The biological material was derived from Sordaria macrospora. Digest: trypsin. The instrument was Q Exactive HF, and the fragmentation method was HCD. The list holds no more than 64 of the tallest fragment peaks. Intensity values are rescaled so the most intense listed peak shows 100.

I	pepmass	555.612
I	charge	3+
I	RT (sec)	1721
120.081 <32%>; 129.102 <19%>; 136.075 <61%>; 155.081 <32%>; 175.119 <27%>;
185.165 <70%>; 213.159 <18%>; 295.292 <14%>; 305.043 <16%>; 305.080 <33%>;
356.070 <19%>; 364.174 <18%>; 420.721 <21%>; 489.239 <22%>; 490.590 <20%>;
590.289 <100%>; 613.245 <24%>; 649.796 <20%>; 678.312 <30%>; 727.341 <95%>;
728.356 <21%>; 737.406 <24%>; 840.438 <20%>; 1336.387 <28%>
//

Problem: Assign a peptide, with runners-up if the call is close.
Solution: IVPGVDEDIHTANER
Posterior probability: 99%
Alternative assignments: -

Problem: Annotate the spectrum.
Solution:
175.119  y(1)
489.239  y(4)
590.289  y(5)
727.341  y(6)
364.174  y(6)++
840.438  y(7)
420.721  y(7)++
649.796  y(11)++
678.312  y(12)++
213.159  b(2)
185.165  a(2)
155.081  internal PG
613.245  internal PGVDED

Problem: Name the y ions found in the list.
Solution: y1, y4, y5, y6, y7, y11 and y12.